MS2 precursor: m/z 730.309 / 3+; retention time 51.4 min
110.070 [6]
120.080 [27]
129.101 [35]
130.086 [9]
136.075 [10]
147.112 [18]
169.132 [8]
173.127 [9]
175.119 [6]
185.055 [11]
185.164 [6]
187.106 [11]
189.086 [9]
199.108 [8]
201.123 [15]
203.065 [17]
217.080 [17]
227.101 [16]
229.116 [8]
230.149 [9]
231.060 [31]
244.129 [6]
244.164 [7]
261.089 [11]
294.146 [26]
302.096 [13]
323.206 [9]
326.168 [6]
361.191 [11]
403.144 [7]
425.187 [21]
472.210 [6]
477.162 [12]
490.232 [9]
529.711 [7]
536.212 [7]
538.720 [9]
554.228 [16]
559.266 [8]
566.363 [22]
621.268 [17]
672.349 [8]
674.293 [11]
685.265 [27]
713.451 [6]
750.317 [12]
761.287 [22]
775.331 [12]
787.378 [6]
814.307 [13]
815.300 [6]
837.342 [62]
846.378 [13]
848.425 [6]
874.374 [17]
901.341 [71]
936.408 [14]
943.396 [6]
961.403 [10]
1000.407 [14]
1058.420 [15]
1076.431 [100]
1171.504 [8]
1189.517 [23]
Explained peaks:
y1+ +K	147.112
y2+ +M(+15.99)	294.146
y3+ +M	425.187
y4+ +E	554.228
y5+ +M	685.265
y6+ +E	814.307
y7+ +S	901.341
y8+ +V	1000.407
b2+ +DD	231.060
b3+ +A	302.096
b4+ +T	403.144
b7+ +DKD	761.287
b8+ +L	874.374
b9+ +S	961.403
b10+ +D	1076.431
b10++	538.720
b11+ +L	1189.517
y1-H2O+	129.101
y1-NH3+	130.086
y2-CH4SO+	230.149
y3-CH4SO+	361.191
y4-CH4SO+	490.232
y5-CH4SO+	621.268
y6-CH4SO+	750.317
y7-CH4SO+	837.342
y8-CH4SO+	936.408
b9-H2O+	943.396
b10-H2O+	1058.420
b10-H2O++	529.711
b11-H2O+	1171.504
a2+	203.065
a8+	846.378
internal LS-CO	173.127
internal VS	187.106
internal TD-CO	189.086
internal LS	201.123
internal TD	217.080
internal DL	229.116
internal DK	244.129
internal EM	261.089
internal SEME	477.162
Putative peptide: DDATDKDLSDLVSEMEMM(+15.99)K, high
Mods: oxidation on M18; Elemental formula: C87H145N21O38S3; Calculated monoisotopic mass: 2187.9222 Da; Bonds covered: 15 of 18; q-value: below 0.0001; Organism: Homo sapiens; Observed mass: 2187.905 Da

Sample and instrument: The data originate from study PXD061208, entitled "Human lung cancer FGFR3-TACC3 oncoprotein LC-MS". Sample organism: Homo sapiens. The sample was digested using trypsin. MS instrument: Orbitrap Exploris 480 | fragmentation: HCD.